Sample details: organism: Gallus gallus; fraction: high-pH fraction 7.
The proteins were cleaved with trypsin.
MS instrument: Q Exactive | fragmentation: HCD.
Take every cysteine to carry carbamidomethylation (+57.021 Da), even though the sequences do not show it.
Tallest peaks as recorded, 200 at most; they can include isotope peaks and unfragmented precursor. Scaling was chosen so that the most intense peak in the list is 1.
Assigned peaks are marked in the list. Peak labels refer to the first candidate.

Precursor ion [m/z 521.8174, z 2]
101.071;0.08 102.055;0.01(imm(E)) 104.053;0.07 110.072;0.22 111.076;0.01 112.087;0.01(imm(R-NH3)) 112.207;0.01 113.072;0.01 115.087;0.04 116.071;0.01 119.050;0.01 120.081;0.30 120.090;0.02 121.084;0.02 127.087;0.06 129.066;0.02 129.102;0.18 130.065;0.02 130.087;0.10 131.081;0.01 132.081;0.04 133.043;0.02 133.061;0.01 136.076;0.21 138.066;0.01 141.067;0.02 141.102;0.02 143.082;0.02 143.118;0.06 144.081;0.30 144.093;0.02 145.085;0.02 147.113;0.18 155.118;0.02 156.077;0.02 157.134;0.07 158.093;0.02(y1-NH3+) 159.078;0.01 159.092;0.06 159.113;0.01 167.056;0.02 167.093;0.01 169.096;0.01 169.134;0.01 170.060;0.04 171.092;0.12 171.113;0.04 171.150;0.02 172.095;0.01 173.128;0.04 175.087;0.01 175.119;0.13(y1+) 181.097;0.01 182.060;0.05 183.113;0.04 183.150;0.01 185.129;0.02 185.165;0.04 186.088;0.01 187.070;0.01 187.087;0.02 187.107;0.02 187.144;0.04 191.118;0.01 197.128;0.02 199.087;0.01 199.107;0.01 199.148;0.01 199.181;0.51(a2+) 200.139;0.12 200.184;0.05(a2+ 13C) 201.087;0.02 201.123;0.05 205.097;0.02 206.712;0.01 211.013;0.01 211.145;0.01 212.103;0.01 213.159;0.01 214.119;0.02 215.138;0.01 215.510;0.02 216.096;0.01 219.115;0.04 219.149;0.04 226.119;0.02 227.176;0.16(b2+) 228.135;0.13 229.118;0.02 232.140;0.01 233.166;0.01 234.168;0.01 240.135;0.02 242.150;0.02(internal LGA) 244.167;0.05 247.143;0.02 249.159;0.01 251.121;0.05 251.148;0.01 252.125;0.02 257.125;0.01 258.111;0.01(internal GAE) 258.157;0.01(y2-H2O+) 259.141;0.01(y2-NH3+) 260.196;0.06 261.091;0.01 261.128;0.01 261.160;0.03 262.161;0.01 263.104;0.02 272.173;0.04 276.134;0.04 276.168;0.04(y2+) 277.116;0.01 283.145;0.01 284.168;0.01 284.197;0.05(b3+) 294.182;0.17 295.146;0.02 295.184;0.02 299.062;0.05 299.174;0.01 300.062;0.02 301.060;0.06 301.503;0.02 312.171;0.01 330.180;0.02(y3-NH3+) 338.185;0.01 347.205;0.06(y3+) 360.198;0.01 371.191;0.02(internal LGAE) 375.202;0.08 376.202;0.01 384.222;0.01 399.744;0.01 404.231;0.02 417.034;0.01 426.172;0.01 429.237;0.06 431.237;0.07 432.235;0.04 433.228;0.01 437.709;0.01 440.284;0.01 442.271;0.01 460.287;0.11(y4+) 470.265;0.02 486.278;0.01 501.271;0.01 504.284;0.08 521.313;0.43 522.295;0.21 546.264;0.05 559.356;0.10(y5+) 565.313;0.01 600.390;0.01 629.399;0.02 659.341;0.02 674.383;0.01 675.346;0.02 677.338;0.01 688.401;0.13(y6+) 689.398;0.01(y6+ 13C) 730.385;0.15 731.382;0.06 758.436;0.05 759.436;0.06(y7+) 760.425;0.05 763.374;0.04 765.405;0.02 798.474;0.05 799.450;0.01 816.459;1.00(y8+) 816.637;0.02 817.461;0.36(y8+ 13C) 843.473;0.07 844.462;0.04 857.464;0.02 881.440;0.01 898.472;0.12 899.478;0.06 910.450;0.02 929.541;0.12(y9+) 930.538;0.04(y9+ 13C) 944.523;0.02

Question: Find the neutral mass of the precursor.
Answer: From (m/z − 1.00728) × 2 we get 1041.620 Da.

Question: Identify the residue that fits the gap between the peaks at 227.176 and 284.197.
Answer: The residue mass of glycine (G) is 57.021, which matches the gap of 57.021.

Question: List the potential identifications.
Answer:
  LLGAEVLATR (0.99)

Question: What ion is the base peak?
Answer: Peak at m/z 816.459, assigned y8+: the last 8 residues (GAEVLATR), charge 1+.

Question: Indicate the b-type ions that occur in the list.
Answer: b2 and b3.

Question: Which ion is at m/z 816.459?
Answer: m/z 816.459 is due to y8+, that is, the last 8 residues (GAEVLATR), charge 1+.